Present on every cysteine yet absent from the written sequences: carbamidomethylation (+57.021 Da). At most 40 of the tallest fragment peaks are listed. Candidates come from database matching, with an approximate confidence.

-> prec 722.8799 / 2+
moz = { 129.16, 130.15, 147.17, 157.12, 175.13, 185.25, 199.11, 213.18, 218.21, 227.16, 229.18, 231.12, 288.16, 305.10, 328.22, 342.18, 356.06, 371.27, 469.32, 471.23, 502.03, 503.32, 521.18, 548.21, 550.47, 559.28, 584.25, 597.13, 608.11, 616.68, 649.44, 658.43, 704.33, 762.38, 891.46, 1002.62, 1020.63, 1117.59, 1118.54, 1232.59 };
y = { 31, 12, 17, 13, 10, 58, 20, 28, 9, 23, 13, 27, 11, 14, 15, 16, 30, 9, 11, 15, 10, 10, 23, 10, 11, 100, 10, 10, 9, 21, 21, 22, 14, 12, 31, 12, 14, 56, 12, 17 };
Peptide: VLDPEELKSESAK (99%)
Modifications: none; Chemical formula: C62H105N15O24; Precursor error: -0.3 ppm; Intensity explained: 62%; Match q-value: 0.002; Protein: Protein PBDC1 (PBDC1, Q9BVG4); Observed mass: 1443.745 Da; Stretches of unproven order: V1-L2, S9-E10
Fragment matches: y1 = 147.17, y2 = 218.21, y3 = 305.10, y5 = 521.18, y6 = 649.44, y7 = 762.38, y8 = 891.46, y9 = 1020.63, y10 = 1117.59, y10++ = 559.28, y11 = 1232.59, b2 = 213.18, b3 = 328.22, y1-H2O = 129.16, y3-NH3 = 288.16, y5-H2O = 503.32, y9-H2O = 1002.62, y10-H2O++ = 550.47, a2 = 185.25, y10 isotope = 1118.54

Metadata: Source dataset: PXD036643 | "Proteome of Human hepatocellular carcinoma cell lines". Material from Homo sapiens was analysed. The sample: run type: fraction series; strain: HCCLM3; material: cultured cells; health: hepatocellular carcinoma; medium: DMEM with 10% fetal bovine serum; extract: whole-cell lysate tryptic peptides, high-pH reversed-phase fractionated; fraction: 2. The digesting enzyme was trypsin. Run on Q Exactive HF, fragmented with HCD. Low-resolution MS/MS; allow 0.5 m/z on fragment masses.